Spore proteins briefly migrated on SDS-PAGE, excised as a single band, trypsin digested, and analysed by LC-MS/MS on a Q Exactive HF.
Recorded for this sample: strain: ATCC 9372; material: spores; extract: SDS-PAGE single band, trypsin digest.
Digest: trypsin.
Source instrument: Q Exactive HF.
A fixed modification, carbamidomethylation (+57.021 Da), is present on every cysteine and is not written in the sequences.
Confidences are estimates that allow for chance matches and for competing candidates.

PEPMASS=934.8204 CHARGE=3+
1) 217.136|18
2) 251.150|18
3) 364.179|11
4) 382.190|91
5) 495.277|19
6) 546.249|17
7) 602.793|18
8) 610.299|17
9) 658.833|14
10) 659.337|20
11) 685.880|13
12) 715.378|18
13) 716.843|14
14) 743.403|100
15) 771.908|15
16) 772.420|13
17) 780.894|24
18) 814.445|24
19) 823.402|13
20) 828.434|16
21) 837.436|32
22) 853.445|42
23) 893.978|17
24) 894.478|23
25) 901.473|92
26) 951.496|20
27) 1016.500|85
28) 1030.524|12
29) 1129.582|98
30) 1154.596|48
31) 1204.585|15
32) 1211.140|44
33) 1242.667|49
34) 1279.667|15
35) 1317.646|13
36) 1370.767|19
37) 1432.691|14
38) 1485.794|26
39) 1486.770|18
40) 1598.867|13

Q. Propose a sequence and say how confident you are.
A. MLHLDENTHLIDKLLDSAPQTIER (confident)

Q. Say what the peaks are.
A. 217.14 -> a2+; 251.15 -> LH internal; 364.18 -> b3-H2O+; 382.19 -> b3+; 495.28 -> b4+; 546.25 -> b9++; 602.79 -> b10++; 610.30 -> b5+; 659.34 -> b11++; 685.88 -> y12++; 716.84 -> b12++; 743.40 -> y6+; 780.89 -> b13++; 814.45 -> y7+; 828.43 -> b14-H2O++; 837.44 -> b14++; 853.45 -> y22+++; 893.98 -> b15++; 894.48 -> b15++ 13C; 901.47 -> y8+; 951.50 -> b16++; 1016.50 -> y9+; 1030.52 -> b18++; 1129.58 -> y10+; 1154.60 -> y20++; 1204.59 -> b10+; 1211.14 -> y21++; 1242.67 -> y11+; 1279.67 -> y22++; 1317.65 -> b11+; 1370.77 -> y12+; 1432.69 -> b12+; 1485.79 -> y13+; 1598.87 -> y14+